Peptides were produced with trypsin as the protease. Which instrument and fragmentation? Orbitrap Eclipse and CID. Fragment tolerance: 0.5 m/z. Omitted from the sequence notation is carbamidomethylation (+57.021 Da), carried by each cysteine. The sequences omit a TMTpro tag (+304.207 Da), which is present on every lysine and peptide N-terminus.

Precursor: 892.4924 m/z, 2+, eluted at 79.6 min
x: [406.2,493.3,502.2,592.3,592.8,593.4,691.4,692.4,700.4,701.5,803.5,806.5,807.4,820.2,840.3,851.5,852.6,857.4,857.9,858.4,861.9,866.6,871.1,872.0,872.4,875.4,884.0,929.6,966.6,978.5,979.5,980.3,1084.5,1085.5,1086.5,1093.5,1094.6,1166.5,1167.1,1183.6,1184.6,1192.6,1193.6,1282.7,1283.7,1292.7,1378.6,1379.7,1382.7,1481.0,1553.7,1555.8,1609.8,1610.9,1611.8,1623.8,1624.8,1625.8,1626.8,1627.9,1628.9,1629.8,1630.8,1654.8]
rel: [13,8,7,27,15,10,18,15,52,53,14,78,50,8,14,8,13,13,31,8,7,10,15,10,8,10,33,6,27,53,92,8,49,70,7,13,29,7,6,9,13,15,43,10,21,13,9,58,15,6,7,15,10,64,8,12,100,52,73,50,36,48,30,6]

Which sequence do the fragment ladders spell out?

The precursor at m/z 892.4924 with charge 2+ has a neutral mass of 1782.970 Da.

y series, C-terminal end first, starting from the mass of water plus a proton (19.018):
y? 502.2: +483.2 = a gap that this step does not resolve
y? 700.4: +198.2 = a gap that may be P + T, or V + V (this step gives no order)
y? 978.5: +278.1 = a gap that may be D + Y, or F + M, or M + M(+15.99) (this step gives no order)
y? 1093.5: +115.0 = D
y? 1192.6: +99.1 = V
y? 1378.6: +186.0 = a gap that may be W, or A + D, or E + G, or S + V (this step gives no order)
From the last y ion to the whole peptide (MH+): 405.4 = T with the terminal +304.21

Here is the b series, read from the N-terminus and starting from a proton (1.007):
b1 406.2: +405.2 = T with the terminal +304.21
b2 493.3: +87.1 = S
b3 592.3: +99.0 = V
b4 691.4: +99.1 = V
b5 806.5: +115.1 = D
b7 1084.5: +278.0 = a gap that may be D + Y, or F + M, or M + M(+15.99) (this step gives no order)
b8 1183.6: +99.1 = V
b9 1282.7: +99.1 = V
b? 1609.8: +327.1 = a gap that this step does not resolve
Step from the final b ion to the whole peptide (MH+ - H2O): 156.2 = R

So far the sequence reads TSVVD<278.0>VV<327.1>R, with masses in place of the unread parts.

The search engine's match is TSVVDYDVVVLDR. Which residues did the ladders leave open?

- YD: calculated 278.090, observed 278.0
- VLD: calculated 327.179, observed 327.1
Peptide mass: 1782.969 Da (calculated).

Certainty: confident, 99%
Fragment ions:
b1 406.2
b2 493.3
y4 502.2
b3 592.3
b4 691.4
y6 700.4
b5 806.5
b5 isotope 807.4
y8 978.5
b7 1084.5
y9 1093.5
b8 1183.6
y10 1192.6
b9 1282.7
y12 1378.6
b12 1609.8